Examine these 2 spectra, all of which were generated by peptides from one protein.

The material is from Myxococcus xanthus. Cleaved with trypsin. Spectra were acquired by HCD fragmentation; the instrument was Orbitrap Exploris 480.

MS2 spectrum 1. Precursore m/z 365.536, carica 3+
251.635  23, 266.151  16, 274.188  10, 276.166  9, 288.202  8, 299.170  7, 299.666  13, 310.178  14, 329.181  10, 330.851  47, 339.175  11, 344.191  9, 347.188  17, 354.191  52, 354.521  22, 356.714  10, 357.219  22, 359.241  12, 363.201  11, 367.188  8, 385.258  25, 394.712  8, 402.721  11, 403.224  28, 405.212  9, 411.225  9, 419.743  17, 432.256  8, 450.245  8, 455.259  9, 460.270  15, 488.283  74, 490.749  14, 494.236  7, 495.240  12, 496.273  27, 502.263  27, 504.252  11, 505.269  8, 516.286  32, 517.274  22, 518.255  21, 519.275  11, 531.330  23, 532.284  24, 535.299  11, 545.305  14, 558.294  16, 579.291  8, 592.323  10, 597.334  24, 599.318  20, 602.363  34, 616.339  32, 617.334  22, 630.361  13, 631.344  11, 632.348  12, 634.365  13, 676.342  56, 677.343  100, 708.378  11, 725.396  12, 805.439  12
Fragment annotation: [(347.188, "y3"), (460.270, "y4"), (597.334, "y5"), (299.170, "y5++"), (725.396, "y6"), (363.201, "y6++"), (419.743, "y7++"), (455.259, "y8++"), (329.181, "y3-H2O"), (708.378, "y6-NH3"), (354.191, "y6-H2O++"), (411.225, "y7-NH3++")]
Candidate peptides:
1) NAAIQHIEAK, probability 99%

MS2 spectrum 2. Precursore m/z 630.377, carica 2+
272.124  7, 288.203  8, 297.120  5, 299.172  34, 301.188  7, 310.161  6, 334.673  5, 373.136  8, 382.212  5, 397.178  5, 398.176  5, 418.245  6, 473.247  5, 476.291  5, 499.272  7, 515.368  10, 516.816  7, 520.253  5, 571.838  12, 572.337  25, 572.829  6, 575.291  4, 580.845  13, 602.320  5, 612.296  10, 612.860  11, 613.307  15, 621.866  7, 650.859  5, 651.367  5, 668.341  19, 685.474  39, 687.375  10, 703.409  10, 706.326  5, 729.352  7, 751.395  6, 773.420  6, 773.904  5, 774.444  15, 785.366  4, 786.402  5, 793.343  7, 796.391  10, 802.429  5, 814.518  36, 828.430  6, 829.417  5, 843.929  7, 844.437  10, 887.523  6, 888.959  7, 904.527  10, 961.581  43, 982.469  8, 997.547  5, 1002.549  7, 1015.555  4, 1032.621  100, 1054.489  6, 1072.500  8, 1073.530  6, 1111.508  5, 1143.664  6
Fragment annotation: [(515.368, "y4"), (685.474, "y6"), (814.518, "y7"), (961.581, "y8"), (1032.621, "y9"), (516.816, "y9++"), (580.845, "y10++"), (299.172, "b3"), (1143.664, "y10-NH3"), (571.838, "y10-H2O++"), (572.337, "y10-NH3++"), (621.866, "precursor-NH3++")]
Candidate peptides:
1) VQAFEGIVIRK, probability 99%

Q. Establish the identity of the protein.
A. Large ribosomal subunit protein bL19 (rplS, Q1D6I1).

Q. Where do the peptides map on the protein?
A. NAAIQHIEAK (3-12), VQAFEGIVIRK (41-51).

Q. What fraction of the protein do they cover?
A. The coverage comes to 21 of 127 residues, or 17%.